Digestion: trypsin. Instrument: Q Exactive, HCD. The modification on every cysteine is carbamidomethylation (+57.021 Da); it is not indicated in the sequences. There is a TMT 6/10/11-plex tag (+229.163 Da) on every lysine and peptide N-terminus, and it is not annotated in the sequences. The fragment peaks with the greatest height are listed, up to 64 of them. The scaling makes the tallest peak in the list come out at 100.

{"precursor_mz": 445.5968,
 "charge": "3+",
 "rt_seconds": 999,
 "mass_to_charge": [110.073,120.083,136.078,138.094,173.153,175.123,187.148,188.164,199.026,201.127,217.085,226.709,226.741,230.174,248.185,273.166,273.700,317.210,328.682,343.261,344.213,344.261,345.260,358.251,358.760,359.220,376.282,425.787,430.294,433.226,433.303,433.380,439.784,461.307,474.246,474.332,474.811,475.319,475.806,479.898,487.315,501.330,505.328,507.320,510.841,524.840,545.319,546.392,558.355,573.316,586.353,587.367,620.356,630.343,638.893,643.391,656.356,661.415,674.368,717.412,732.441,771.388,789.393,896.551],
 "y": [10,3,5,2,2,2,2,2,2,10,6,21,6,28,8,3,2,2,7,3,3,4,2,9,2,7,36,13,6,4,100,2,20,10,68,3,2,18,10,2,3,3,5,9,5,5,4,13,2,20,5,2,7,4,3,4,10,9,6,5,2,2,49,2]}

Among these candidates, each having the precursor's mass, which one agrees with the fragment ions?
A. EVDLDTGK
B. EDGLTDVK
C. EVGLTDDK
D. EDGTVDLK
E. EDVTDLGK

E, peptide EDVTDLGK. b and y ions with a match: 4 for A, 3 for B, 2 for C, 3 for D and 10 for E.

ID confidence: firm
Marked peaks: 376.282 y1; 433.303 y2; 546.392 y3; 273.700 y3 2+; 661.415 y4; 359.220 b1; 474.246 b2; 573.316 b3; 674.368 b4; 789.393 b5; 656.356 b4-H2O; 771.388 b5-H2O; 545.319 a3; 201.127 int. VT; 217.085 int. TD; 230.174 intact tag